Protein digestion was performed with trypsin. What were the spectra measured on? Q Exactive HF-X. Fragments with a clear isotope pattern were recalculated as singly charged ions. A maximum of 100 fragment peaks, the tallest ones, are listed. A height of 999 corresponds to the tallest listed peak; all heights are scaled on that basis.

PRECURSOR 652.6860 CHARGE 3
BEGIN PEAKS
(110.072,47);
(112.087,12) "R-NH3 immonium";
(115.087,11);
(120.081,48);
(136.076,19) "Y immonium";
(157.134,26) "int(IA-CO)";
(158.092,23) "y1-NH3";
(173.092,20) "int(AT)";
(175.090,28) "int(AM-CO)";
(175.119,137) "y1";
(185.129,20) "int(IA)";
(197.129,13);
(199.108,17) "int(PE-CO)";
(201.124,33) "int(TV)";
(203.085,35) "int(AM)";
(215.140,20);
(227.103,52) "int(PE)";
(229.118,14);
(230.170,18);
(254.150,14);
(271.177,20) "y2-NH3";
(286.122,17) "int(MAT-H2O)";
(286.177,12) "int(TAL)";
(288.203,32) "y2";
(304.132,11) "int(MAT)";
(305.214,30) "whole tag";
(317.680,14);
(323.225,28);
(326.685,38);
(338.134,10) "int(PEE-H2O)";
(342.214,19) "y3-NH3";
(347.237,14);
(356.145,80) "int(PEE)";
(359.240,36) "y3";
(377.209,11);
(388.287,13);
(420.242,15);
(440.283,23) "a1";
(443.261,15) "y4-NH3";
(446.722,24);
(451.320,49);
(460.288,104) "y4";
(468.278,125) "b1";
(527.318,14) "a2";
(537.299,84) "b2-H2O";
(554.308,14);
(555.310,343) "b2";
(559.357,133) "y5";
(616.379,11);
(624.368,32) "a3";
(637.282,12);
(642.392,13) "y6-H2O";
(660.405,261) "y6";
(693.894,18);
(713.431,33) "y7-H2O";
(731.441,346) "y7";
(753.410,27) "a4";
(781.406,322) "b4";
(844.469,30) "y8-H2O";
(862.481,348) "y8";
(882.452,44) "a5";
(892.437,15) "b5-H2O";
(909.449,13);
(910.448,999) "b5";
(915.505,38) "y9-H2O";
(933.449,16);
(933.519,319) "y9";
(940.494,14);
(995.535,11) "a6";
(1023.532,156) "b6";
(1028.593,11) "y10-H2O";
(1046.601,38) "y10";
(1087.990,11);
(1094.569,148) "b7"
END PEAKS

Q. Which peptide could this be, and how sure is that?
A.
1) (+304.21)-YSPEEIAMATVTALR	secure

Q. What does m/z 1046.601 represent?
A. You are looking at y10 at m/z 1046.601, which corresponds to the last 10 residues (IAMATVTALR), charge 1+.

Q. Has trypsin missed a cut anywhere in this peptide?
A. No.

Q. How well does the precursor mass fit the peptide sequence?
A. Theoretical m/z 652.6859; mass error +0.2 ppm.

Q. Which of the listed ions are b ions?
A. b1, b2, b4, b5, b6 and b7.